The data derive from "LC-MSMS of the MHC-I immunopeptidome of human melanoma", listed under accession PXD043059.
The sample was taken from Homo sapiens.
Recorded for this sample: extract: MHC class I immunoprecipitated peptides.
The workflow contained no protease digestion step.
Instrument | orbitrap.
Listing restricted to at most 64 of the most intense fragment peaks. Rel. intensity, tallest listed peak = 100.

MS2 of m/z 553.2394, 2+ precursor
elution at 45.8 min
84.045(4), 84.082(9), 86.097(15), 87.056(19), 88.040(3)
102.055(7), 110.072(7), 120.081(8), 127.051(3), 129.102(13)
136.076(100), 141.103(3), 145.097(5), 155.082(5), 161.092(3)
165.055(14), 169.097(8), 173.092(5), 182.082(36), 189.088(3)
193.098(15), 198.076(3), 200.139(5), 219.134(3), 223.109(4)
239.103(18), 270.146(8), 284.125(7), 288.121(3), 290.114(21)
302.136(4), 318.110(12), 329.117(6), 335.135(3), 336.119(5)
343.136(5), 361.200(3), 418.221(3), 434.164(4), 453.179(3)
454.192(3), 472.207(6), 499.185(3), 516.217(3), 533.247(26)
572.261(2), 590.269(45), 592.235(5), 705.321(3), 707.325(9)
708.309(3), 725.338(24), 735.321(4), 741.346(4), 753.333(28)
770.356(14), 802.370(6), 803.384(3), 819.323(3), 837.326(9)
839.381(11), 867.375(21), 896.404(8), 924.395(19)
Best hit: RGFGDGYNGY
Confidence: 99%
Other contenders: n/a
Mods: none | Explained intensity: 59% | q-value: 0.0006 | Source protein: Heterogeneous nuclear ribonucleoproteins A2/B1 (HNRNPA2B1, P22626) | Protein positions: 238-247 | Organism: Homo sapiens | Neutral mass: 1104.464 Da
Matched peaks:
84.045(4) [unassigned], 84.082(9) [unassigned], 86.097(15) [unassigned], 87.056(19) [immonium N], 88.040(3) [immonium D]
102.055(7) [unassigned], 110.072(7) [unassigned], 120.081(8) [immonium F], 127.051(3) [unassigned], 129.102(13) [unassigned]
136.076(100) [immonium Y], 141.103(3) [unassigned], 145.097(5) [unassigned], 155.082(5) [unassigned], 161.092(3) [unassigned]
165.055(14) [unassigned], 169.097(8) [unassigned], 173.092(5) [unassigned], 182.082(36) [y1], 189.088(3) [unassigned]
193.098(15) [unassigned], 198.076(3) [unassigned], 200.139(5) [unassigned], 219.134(3) [unassigned], 223.109(4) [unassigned]
239.103(18) [y2], 270.146(8) [unassigned], 284.125(7) [unassigned], 288.121(3) [unassigned], 290.114(21) [unassigned]
302.136(4) [unassigned], 318.110(12) [unassigned], 329.117(6) [unassigned], 335.135(3) [y3-H2O], 336.119(5) [y3-NH3]
343.136(5) [unassigned], 361.200(3) [b3], 418.221(3) [b4], 434.164(4) [unassigned], 453.179(3) [unassigned]
454.192(3) [b9-NH3 2+], 472.207(6) [unassigned], 499.185(3) [y4-NH3], 516.217(3) [unassigned], 533.247(26) [b5]
572.261(2) [b6-H2O], 590.269(45) [b6], 592.235(5) [unassigned], 705.321(3) [unassigned], 707.325(9) [unassigned]
708.309(3) [unassigned], 725.338(24) [a7], 735.321(4) [b7-H2O], 741.346(4) [unassigned], 753.333(28) [b7]
770.356(14) [unassigned], 802.370(6) [unassigned], 803.384(3) [unassigned], 819.323(3) [unassigned], 837.326(9) [unassigned]
839.381(11) [a8], 867.375(21) [b8], 896.404(8) [a9], 924.395(19) [b9]